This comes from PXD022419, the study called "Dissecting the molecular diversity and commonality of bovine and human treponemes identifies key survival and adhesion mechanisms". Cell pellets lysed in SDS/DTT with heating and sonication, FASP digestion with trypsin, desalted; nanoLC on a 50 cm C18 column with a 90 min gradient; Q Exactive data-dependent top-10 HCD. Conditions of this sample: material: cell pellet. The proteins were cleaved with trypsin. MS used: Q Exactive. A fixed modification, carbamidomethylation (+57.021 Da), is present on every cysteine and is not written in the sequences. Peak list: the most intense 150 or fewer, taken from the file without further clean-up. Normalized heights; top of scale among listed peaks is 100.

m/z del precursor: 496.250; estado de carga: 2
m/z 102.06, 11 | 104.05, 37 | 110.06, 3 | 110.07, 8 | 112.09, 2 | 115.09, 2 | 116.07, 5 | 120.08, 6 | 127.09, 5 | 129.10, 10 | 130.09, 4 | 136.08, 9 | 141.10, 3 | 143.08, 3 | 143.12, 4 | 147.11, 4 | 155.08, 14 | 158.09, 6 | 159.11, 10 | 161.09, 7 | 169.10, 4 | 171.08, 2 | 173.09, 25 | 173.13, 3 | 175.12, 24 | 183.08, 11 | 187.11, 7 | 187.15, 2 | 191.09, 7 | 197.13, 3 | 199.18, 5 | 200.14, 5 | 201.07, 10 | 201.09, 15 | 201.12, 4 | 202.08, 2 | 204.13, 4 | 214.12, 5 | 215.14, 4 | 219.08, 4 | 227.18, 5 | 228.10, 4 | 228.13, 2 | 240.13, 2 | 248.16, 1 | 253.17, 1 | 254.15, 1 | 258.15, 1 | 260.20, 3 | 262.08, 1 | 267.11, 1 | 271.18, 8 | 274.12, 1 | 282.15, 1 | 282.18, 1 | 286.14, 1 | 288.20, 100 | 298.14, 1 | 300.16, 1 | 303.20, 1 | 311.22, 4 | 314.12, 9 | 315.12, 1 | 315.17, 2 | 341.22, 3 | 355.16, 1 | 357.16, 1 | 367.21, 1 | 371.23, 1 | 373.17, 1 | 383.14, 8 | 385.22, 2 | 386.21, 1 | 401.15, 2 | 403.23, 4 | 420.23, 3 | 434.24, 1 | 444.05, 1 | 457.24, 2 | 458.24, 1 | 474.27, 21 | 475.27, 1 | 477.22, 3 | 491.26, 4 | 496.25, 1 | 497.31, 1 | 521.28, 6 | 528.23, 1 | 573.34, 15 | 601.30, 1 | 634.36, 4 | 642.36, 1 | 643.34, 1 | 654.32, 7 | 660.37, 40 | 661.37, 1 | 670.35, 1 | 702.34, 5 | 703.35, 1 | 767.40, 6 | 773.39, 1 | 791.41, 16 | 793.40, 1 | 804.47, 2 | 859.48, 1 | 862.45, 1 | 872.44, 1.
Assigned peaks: 102.06: a1, 104.05: immonium M, 112.09: immonium R-NH3, 158.09: y1-NH3, 159.11: internal SV-CO, 169.10: internal SV-H2O, 173.09: a2, 175.12: y1, 183.08: b2-H2O, 187.11: internal SV, 191.09: internal MS-CO, 201.07: internal MS-H2O, 201.09: b2, 219.08: internal MS, 240.13: internal SVA-H2O, 258.15: internal SVA, 271.18: y2-NH3, 286.14: internal VAD, 288.20: y2, 300.16: internal ADL, 314.12: b3-H2O, 315.12: b3-H2O iso1, 385.22: y3-H2O, 386.21: y3-NH3, 401.15: b4-H2O, 403.23: y3, 457.24: y4-NH3, 458.24: y4-NH3 iso1, 474.27: y4, 475.27: y4 iso1, 496.25: p 2+, 573.34: y5, 642.36: y6-H2O, 643.34: y6-NH3, 660.37: y6, 661.37: y6 iso1, 773.39: y7-H2O, 791.41: y7, 862.45: y8
Call: EAMSVADLR [99%]
Mods: none
Molecular formula: C40H70N12O15S
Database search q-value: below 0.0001
Order not shown by the fragments: none